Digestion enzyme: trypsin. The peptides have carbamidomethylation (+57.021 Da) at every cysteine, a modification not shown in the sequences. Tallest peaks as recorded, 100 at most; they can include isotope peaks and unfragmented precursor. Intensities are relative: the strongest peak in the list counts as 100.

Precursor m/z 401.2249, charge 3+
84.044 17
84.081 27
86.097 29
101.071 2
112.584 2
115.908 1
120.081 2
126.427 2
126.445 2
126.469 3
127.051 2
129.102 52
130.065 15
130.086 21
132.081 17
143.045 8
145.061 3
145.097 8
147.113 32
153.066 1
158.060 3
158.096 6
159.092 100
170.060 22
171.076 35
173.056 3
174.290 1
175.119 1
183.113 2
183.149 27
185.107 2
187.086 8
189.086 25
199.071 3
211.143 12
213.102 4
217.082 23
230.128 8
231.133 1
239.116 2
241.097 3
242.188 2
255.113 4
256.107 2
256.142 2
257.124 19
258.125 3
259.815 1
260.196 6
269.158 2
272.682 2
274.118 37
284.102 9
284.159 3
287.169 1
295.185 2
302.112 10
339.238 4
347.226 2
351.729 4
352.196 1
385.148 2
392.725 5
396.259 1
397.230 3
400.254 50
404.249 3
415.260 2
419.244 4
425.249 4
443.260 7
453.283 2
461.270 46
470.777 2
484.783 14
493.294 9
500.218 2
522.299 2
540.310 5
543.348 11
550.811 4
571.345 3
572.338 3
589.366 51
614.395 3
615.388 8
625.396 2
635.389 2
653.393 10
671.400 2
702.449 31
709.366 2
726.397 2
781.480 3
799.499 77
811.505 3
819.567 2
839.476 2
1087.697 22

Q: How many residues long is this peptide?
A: Number of residues: 11.

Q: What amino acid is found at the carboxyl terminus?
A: K = lysine.

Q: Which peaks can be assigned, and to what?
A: imm. K-NH3 (84.081) | imm. L/I (86.097) | int. GS-H2O (127.051) | y1-H2O (129.102) | y1-NH3 (130.086) | int. GS (145.061) | y1 (147.113) | imm. W (159.092) | int. PL-CO (183.149) | a2 (189.086) | b2-H2O (199.071) | int. PL (211.143) | b2 (217.082) | y2-H2O (242.188) | y2 (260.196) | int. DW-CO (274.118) | y6++ (295.185) | int. DW (302.112) | int. PLK (339.238) | y3 (347.226) | y7++ (351.729) | b3-H2O (385.148) | int. PLKG (396.259) | y4 (404.249) | y5-H2O (443.260) | int. PLKGG (453.283) | y5 (461.270) | y9-NH3++ (484.783) | y9++ (493.294) | b4 (500.218) | int. PLKGGS (540.310) | y10++ (550.811) | y6-NH3 (572.338) | y6 (589.366) | y7 (702.449) | y8 (799.499)

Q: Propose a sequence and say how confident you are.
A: TDWPLKGGSIK
Confidence: 0.99
Could also be: none

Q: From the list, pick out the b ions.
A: b2 and b4.

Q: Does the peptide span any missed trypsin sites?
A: 1, C-terminal to K6.